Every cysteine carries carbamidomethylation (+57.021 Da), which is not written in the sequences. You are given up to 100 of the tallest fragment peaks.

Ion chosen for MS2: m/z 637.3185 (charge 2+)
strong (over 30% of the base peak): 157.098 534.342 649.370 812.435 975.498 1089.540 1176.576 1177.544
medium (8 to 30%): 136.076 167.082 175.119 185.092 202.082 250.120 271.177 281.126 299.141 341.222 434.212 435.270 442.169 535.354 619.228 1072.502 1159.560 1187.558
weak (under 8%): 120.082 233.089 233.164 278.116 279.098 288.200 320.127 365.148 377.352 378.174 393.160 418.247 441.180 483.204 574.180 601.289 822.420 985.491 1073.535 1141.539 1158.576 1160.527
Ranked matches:
1. PSNYYDVFIR (0.99)
Chemical formula: C60H84N14O17; Theoretical neutral mass: 1272.6139 Da; Mass error: +6.7 ppm; Bond coverage: 9 of 9; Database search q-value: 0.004; Neutral mass: 1272.622 Da; Stretches of unproven order: none
Peak assignments:
120.082  imm F
136.076  imm Y
157.098  a2
167.082  b2-H2O
175.119  y1
185.092  b2
202.082  internal-SN
250.120  internal-NY-CO
271.177  y2-NH3
278.116  internal-NY
279.098  internal-YD
281.126  b3-H2O
288.200  y2
299.141  b3
365.148  internal-SNY
418.247  y3-NH3
435.270  y3
441.180  internal-NYY
534.342  y4
649.370  y5
812.435  y6
975.498  y7
1072.502  y8-NH3
1089.540  y8
1158.576  y9-H2O
1159.560  y9-NH3
1176.576  y9

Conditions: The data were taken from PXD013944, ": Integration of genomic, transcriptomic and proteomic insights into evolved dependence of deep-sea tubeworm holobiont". The proteins were cleaved with trypsin. Which instrument? LTQ Orbitrap.